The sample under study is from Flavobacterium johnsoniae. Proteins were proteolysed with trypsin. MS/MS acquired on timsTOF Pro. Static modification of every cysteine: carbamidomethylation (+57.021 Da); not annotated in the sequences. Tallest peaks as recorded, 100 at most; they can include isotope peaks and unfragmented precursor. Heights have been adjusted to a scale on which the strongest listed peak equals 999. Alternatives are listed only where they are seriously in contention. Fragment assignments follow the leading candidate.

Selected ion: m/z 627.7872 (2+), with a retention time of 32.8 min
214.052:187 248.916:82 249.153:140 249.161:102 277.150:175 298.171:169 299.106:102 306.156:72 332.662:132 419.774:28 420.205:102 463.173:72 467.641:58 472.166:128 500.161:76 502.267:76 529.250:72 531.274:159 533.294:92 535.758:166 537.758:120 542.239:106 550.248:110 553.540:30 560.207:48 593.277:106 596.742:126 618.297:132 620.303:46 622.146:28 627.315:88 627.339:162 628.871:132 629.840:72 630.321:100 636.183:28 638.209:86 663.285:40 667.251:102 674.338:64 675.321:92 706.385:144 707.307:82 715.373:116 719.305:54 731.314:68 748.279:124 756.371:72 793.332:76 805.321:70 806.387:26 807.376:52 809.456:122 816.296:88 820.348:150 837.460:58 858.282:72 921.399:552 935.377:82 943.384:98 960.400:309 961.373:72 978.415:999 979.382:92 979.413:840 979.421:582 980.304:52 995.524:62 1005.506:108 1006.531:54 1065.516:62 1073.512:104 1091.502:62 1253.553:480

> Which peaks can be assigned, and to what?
[(249.161, "a(2)"), (277.150, "b(2)"), (550.248, "b(5)"), (793.332, "b(7)"), (820.348, "y(6)"), (921.399, "y(7)"), (960.400, "y(8)-H2O"), (961.373, "y(8)-NH3"), (978.415, "y(8)"), (979.413, "y(8) iso1"), (979.421, "y(8) iso1"), (1091.502, "y(9)")]

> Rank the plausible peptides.
YIGTDENWEK [99%]

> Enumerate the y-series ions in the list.
y6, y7, y8 and y9.

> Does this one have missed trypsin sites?
It has none.

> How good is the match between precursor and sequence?
The computed m/z is 627.7855; the error is therefore +2.7 ppm.

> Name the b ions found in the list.
b2, b5 and b7.